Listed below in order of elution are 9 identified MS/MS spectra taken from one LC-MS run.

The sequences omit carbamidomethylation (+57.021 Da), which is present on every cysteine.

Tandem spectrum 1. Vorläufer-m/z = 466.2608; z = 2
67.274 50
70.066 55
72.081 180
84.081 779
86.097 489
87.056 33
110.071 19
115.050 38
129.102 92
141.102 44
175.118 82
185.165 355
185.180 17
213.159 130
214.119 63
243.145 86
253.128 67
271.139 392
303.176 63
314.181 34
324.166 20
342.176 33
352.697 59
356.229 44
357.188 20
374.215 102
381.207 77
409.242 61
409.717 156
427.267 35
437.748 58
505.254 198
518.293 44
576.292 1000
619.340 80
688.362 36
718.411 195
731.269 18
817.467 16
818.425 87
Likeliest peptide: LK[GG]AMAGAR
Probability: 99%
Other candidates: nothing close
Fragment matches:
175.118  y1
303.176  y3
374.215  y4
505.254  y5
253.128  y5++
576.292  y6
818.425  y7
409.717  y7++
356.229  b2
427.267  b3
357.188  y4-NH3
271.139  b4-NH3++
314.181  int K[GG]A
86.097  Imm-L/I

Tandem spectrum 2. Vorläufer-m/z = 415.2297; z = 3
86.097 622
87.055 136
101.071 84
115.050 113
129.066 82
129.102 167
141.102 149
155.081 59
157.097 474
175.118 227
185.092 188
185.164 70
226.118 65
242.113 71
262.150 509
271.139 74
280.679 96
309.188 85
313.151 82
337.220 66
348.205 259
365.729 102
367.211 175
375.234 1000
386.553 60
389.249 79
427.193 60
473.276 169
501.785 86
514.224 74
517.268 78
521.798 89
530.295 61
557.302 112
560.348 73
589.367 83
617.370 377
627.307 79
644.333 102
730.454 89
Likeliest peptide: SPGASNLK[GG]ISR
Probability: 99%
Other candidates: nothing close
Fragment matches:
175.118  y1
262.150  y2
375.234  y3
617.370  y4
309.188  y4++
730.454  y5
365.729  y5++
501.785  y8++
530.295  y9++
185.092  b2
242.113  b3
313.151  b4
514.224  b6
627.307  b7
157.097  a2
101.071  int GA-CO
129.066  int GA
155.081  int PG
226.118  int PGA
427.193  int PGASN
557.302  int SNLK[GG]
86.097  Imm-L/I
87.055  Imm-N

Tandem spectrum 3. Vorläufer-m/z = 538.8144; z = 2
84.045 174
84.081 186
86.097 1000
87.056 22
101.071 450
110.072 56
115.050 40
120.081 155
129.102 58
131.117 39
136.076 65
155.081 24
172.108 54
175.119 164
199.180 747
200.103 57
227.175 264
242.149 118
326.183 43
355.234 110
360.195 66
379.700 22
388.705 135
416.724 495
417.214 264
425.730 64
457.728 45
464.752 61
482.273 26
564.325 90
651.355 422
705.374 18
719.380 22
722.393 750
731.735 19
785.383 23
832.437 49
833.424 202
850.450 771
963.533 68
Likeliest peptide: LLQASFK[GG]R
Probability: 99%
Other candidates: nothing close
Fragment matches:
175.119  y1
564.325  y3
651.355  y4
326.183  y4++
722.393  y5
850.450  y6
425.730  y6++
963.533  y7
482.273  y7++
227.175  b2
355.234  b3
705.374  y5-NH3
832.437  y6-H2O
833.424  y6-NH3
416.724  y6-H2O++
417.214  y6-NH3++
199.180  a2
172.108  int QA-CO
200.103  int QA
242.149  int LQ
84.045  Imm-Q-NH3
86.097  Imm-L/I
101.071  Imm-Q
120.081  Imm-F

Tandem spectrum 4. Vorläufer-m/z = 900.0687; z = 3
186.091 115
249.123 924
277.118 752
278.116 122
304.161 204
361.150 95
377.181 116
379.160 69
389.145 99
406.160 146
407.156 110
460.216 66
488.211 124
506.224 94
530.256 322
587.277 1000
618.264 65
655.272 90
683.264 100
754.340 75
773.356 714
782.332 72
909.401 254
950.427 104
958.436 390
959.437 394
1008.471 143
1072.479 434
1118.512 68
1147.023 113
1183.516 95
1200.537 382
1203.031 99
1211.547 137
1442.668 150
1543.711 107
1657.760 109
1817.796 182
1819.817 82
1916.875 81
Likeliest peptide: FEEGGYVVCNTK[GG]QNGQWGPEER
Probability: 99%
Other candidates: nothing close
Fragment matches:
304.161  y2
530.256  y4
587.277  y5
773.356  y6
958.436  y8
1072.479  y9
1200.537  y10
1442.668  y11
1543.711  y12
1657.760  y13
1817.796  y14
909.401  y14++
1916.875  y15
1008.471  y16++
1118.512  y18++
1147.023  y19++
1211.547  y20++
277.118  b2
406.160  b3
683.264  b6
782.332  b7
1183.516  y10-NH3
950.427  y15-NH3++
1203.031  y20-NH3++
249.123  a2
655.272  a6
754.340  a7
377.181  int GGYV
407.156  int EGGY
618.264  int CNTK[GG]
959.437  y8 iso1

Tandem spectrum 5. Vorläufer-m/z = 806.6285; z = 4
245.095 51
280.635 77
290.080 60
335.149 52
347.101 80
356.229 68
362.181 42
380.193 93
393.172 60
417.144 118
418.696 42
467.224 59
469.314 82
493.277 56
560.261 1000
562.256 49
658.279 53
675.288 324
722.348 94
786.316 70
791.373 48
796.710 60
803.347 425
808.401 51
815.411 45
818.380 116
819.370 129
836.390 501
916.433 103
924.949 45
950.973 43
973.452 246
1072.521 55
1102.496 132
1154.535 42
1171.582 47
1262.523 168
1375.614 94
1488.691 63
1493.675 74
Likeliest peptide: ELHLNDNPM[Oxidation]GDAGLK[GG]LLCEGLQDPQCR
Probability: 99%
Other candidates: nothing close
Fragment matches:
335.149  y2
560.261  y4
280.635  y4++
675.288  y5
803.347  y6
916.433  y7
973.452  y8
1102.496  y9
1262.523  y10
1375.614  y11
1488.691  y12
950.973  y15++
1072.521  y18++
796.710  y20+++
380.193  b3
493.277  b4
722.348  b6
836.390  b7
418.696  b7++
467.224  b8++
1493.675  b14
924.949  b16++
1154.535  b20++
786.316  y6-NH3
393.172  y6-H2O++
362.181  b3-H2O
818.380  b7-H2O
819.370  b7-NH3
808.401  a7
245.095  int PM[Oxidation]
290.080  int CE
347.101  int CEG
356.229  int LK[GG]
417.144  int PM[Oxidation]GD
469.314  int LK[GG]L

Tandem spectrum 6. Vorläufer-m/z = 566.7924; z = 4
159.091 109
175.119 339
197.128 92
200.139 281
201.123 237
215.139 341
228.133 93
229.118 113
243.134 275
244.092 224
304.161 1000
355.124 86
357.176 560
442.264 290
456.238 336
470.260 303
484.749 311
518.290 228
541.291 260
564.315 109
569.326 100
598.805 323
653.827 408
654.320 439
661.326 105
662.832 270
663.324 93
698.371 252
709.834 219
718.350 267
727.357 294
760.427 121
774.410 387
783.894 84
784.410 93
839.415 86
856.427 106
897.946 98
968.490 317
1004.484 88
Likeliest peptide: LENIVELEQDLGHLK[GG]DER
Probability: 99%
Other candidates: nothing close
Fragment matches:
175.119  y1
304.161  y2
661.326  y4
774.410  y5
456.238  y6++
968.490  y7
484.749  y7++
541.291  y8++
598.805  y9++
662.832  y10++
727.357  y11++
783.894  y12++
897.946  y14++
243.134  b2
357.176  b3
470.260  b4
569.326  b5
698.371  b6
653.827  y10-H2O++
654.320  y10-NH3++
718.350  y11-H2O++
839.415  y13-H2O++
215.139  a2
442.264  a4
200.139  int NI-CO
201.123  int VE-CO
228.133  int NI
229.118  int VE
244.092  int EN

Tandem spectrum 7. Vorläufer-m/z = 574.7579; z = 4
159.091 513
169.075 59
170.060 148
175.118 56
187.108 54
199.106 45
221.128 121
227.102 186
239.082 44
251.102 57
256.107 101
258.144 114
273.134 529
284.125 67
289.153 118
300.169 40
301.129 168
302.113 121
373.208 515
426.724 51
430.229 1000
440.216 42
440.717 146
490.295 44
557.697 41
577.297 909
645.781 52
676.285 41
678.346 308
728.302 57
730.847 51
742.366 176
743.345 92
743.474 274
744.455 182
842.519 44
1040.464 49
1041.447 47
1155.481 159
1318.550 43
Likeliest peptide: NWDDMK[GG]HLWDYTFGPEK
Probability: 90%
Other candidates: nothing close
Fragment matches:
373.208  y3
187.108  y3++
430.229  y4
577.297  y5
289.153  y5++
678.346  y6
301.129  b2
728.302  b10++
258.144  y2-H2O
273.134  a2
199.106  int PE-CO
227.102  int PE
284.125  int GPE
300.169  int LW
302.113  int WD
159.091  Imm-W

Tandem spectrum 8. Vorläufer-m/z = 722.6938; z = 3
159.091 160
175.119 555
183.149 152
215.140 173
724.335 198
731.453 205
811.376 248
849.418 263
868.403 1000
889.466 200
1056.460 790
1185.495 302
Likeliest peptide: QALEK[GG]ALLEGMGSCLFER
Probability: 90%
Other candidates: nothing close
Fragment matches:
175.119  y1
724.335  y5
811.376  y6
868.403  y7
1056.460  y9
1185.495  y10
849.418  b15-H2O++

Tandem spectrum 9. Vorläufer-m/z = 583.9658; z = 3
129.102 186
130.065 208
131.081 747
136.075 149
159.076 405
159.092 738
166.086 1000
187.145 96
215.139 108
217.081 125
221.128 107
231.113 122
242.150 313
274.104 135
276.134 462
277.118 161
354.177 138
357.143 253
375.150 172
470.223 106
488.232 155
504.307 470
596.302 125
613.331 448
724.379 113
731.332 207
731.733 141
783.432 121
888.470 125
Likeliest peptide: SADTLWGIQK[GG]ELQF
Probability: 90%
Other candidates: nothing close
Fragment matches:
166.086  y1
159.076  b2
274.104  b3
375.150  b4
488.232  b5
731.332  b7
276.134  y2-H2O
277.118  y2-NH3
888.470  y6-H2O
357.143  b4-H2O
470.223  b5-H2O
131.081  a2
187.145  int TL-CO
215.139  int TL
217.081  int DT
242.150  int IQ
613.331  int IQK[GG]E
159.092  Imm-W

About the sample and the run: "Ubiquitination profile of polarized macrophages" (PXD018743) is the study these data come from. This one is from Mus musculus. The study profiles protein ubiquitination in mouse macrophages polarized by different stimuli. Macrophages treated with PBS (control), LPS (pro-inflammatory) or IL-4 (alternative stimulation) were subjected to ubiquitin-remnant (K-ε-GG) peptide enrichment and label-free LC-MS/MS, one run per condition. Sample conditions: material: macrophages; treatment: lipopolysaccharide; extract: K-ε-GG ubiquitin remnant peptide enrichment. Proteolytic enzyme: trypsin. Spectra were acquired by HCD fragmentation; the instrument was Q Exactive.